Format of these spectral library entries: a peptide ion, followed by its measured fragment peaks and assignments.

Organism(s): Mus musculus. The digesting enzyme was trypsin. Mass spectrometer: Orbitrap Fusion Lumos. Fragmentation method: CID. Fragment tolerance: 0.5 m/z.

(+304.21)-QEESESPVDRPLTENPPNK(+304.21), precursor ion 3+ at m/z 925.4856
-----
1. [433.2,7] "b1"
2. [451.2,8] "y1"
3. [662.4,11] "y3"
4. [691.4,8] "b3"
5. [731.3,7] "b10++"
6. [735.6,100] "y10++"
7. [759.4,45] "y4"
8. [760.4,11] "y4 M+1"
9. [873.4,14] "y5"
10. [891.4,18] "y13++"
11. [907.4,27] "b5"
12. [908.4,8] "b5 M+1"
13. [911.0,13]
14. [914.1,8]
15. [934.6,23] "y14++"
16. [951.9,26] "b14++"
17. [994.4,11] "b6"
18. [999.8,9]
19. [1008.4,28] "b15++"
20. [1009.0,31]
21. [1042.8,27] "y16++"
22. [1107.3,13] "y17++"
23. [1162.8,10] "b18++ or y18-H2O++"
24. [1171.5,10] "y18++"
25. [1172.2,11]
26. [1272.1,10]
27. [1273.3,17]
28. [1299.3,18]
29. [1300.1,8]
30. [1300.9,7]
31. [1301.7,21]
32. [1305.6,30] "b9"
33. [1306.8,39]
34. [1307.7,71]
35. [1308.5,75]
36. [1309.4,83]
37. [1310.3,62]
38. [1311.1,33]
39. [1311.9,9]
40. [1314.8,16]
-----
How sure: 99%